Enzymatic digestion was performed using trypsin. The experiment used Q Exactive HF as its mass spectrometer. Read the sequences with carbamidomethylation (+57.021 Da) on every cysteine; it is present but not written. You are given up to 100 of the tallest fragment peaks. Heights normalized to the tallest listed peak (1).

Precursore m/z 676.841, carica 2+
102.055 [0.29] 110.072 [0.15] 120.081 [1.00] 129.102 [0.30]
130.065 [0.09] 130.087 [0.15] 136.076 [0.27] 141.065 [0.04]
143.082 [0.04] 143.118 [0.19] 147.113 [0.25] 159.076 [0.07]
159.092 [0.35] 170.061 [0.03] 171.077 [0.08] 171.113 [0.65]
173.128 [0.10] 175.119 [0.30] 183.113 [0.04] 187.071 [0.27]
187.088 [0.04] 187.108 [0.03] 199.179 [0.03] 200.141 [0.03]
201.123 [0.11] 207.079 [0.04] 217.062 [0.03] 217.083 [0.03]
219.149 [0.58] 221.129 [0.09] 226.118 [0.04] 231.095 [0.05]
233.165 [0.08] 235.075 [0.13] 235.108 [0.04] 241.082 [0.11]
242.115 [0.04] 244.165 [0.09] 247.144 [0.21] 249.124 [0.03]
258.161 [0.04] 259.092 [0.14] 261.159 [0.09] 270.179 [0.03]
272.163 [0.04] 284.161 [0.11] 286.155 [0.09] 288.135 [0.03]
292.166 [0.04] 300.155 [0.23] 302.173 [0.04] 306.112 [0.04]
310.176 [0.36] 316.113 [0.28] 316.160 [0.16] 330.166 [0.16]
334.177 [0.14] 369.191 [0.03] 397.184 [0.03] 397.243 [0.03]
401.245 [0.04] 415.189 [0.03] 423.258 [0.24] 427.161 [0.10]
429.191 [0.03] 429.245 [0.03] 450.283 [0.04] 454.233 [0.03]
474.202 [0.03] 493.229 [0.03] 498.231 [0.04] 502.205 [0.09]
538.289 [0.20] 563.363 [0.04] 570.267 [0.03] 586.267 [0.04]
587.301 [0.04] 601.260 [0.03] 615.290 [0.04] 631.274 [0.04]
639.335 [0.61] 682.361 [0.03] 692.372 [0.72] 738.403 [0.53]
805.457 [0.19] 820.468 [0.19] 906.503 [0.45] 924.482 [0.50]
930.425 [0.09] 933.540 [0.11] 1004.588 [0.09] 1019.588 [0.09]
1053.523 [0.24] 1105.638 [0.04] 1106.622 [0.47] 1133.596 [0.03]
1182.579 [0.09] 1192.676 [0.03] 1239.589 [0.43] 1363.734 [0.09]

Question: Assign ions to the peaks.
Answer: [(147.113, "y_1"), (310.176, "y_2"), (423.258, "y_3"), (538.289, "y_4"), (639.335, "y_5"), (738.403, "y_6"), (924.482, "y_7"), (1053.523, "y_8"), (1239.589, "y_10"), (171.113, "b_2"), (300.155, "b_3"), (930.425, "b_8"), (129.102, "y_1-H2O"), (130.087, "y_1-NH3"), (292.166, "y_2-H2O"), (454.233, "y_7-NH3^2+"), (143.118, "a_2"), (272.163, "a_3"), (316.113, "int GEE"), (330.166, "int TDL"), (493.229, "int TDLY"), (102.055, "Imm-E"), (136.076, "Imm-Y"), (159.092, "Imm-W")]

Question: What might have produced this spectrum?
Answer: IGEEWVTDLYK
Assignment confidence: 0.99

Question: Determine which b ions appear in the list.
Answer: b2, b3 and b8.

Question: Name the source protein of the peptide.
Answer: Alpha-1,4 glucan phosphorylase (DPMN_089197, A0A9D4KVI1), residues 427 to 437; number of other genes with the same peptide: 1.